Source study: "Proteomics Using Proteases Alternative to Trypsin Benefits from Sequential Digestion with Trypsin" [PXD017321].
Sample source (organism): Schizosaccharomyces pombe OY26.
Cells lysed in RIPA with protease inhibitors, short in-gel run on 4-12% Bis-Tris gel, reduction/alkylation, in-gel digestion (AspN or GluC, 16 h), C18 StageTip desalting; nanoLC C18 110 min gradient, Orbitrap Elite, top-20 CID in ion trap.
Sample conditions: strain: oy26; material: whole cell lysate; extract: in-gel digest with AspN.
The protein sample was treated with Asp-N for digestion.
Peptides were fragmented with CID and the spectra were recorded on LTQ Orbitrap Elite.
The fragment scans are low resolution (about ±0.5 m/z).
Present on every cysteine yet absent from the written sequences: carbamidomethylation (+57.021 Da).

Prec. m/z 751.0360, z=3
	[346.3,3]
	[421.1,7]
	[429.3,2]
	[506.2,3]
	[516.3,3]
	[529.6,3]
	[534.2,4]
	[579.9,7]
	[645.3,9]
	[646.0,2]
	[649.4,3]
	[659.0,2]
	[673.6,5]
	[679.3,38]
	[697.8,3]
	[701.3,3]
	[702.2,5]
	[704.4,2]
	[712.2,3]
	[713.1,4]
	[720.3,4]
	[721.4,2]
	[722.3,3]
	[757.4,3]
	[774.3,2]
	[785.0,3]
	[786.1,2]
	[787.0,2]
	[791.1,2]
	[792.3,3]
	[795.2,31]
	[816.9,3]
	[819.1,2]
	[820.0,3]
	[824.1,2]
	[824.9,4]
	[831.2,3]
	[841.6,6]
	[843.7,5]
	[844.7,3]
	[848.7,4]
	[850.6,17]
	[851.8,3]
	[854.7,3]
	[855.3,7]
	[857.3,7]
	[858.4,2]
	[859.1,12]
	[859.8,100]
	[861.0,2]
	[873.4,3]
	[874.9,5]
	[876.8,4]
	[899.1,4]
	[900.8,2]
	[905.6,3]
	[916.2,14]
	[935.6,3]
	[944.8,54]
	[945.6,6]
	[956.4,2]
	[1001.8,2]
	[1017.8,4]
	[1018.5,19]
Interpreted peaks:
649.4: y(6)
720.3: y(7)
857.3: y(8)
956.4: y(9)
795.2: y(15)²⁺
859.8: y(16)²⁺
916.2: y(17)²⁺
944.8: y(18)²⁺
1018.5: y(19)²⁺
679.3: y(19)³⁺
421.1: b(4)
534.2: b(5)
792.3: b(7)
850.6: y(16)-H2O²⁺
645.3: y(12)²⁺ or b(6)-H2O
721.4: y(7) 13C
858.4: y(8) 13C
Top hit: DTFGIEEGLMTTVHATTATQK (0.99)
Chemical formula: C96H155N25O35S
Calculated monoisotopic mass: 2250.0838 Da
Precursor error: +1.0 ppm
Measured neutral mass: 2250.086 Da
Cleavage: one end was not made by the enzyme
Order not fixed by the main ion series: D1-T2, G8-T12, T16-K21